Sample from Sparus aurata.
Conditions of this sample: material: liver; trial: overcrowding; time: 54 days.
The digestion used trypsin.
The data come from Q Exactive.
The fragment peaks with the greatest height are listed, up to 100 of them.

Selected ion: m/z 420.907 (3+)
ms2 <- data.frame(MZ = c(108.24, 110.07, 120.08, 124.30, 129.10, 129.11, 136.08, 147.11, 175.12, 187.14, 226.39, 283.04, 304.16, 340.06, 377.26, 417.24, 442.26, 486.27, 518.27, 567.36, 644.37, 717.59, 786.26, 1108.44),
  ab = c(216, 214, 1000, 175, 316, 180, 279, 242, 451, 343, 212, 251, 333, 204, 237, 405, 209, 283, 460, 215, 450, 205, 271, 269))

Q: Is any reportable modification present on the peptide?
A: No modifications to list.

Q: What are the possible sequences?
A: RPYTVNLIER (confidence 0.99)

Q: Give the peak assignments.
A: b4 at 518.27, y1 at 175.12, y5 at 644.37, y3 at 417.24, y2 at 304.16, imm(Y) at 136.08, a1 at 129.11